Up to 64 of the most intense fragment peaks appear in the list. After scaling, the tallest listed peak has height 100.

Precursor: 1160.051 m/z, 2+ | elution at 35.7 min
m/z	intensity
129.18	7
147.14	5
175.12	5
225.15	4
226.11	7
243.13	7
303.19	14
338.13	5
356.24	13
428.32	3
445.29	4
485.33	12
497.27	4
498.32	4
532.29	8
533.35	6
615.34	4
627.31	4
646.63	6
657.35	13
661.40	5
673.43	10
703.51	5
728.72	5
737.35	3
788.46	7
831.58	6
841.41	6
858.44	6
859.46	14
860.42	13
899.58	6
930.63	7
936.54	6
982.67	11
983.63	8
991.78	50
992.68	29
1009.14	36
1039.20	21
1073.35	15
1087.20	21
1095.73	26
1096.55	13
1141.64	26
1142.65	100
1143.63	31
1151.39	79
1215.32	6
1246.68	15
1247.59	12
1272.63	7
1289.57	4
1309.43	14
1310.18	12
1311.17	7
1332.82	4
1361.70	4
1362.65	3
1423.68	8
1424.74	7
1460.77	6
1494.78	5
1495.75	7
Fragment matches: 129.18: y1-H2O, 147.14: y1, 225.15: b2-H2O, 226.11: b2-NH3, 243.13: b2, 303.19: y3, 338.13: b3-H2O, 356.24: b3, 485.33: b4, 657.35: b6, 673.43: y6, 788.46: y7, 841.41: b8-H2O, 859.46: b8, 899.58: y8-H2O, 982.67: y18^2+, 1009.14: b18^2+, 1039.20: y19^2+, 1073.35: b10, 1087.20: b20^2+, 1141.64: y10-H2O, 1142.65: y10-NH3 or b11-H2O, 1151.39: precursor-H2O^2+, 1246.68: y11, 1247.59: y11 iso1, 1272.63: b12-NH3, 1289.57: b12, 1361.70: y12, 1362.65: y12 iso1, 1460.77: y13
Call: NKLEGDSDVDSELEDRVDGVK
Estimated confidence: confident
Mods: none; Intensity explained: 60%; Bonds covered: 12 of 20; Order not shown by the fragments: N1-K2, G5-D6, S7-D8, S11-E12, L13-E14, R16-D18, G19-V20

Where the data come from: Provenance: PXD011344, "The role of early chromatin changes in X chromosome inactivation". Species sampled: Mus musculus. The sample: strain: TX1072 female embryonic stem cell line or derived clone; material: embryonic stem cell nuclear extract; extract: anti-FLAG immunoprecipitation, on-bead digest. Proteolysis was carried out with trypsin. Mass spectrometer: Orbitrap Fusion. Fragmentation method: HCD. Fragment tolerance: 0.5 m/z.